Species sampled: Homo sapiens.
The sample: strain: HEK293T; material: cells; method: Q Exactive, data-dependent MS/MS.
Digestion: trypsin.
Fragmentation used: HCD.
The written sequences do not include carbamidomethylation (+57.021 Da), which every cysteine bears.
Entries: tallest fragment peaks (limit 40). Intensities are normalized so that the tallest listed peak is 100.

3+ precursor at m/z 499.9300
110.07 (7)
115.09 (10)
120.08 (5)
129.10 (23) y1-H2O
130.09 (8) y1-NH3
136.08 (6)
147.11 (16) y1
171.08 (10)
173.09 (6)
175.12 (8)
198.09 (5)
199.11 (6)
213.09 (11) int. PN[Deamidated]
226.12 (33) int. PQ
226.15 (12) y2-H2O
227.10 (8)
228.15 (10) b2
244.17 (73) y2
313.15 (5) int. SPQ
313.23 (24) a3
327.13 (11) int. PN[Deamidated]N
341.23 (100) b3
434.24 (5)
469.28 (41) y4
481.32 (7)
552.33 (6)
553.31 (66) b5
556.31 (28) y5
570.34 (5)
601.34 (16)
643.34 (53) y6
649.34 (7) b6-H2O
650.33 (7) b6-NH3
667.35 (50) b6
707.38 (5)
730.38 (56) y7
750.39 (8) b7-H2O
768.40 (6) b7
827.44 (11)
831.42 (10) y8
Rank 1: RALPN[Deamidated]NTSSSPQPK
Reliability: moderate
Other contenders: RALPNN[Deamidated]TSSSPQPK (very low)
Same sequence; the site is what is uncertain.
From protein: Cellular tumor antigen p53 (TP53, P04637)
Position in protein: 306-319
Observed mass: 1496.768 Da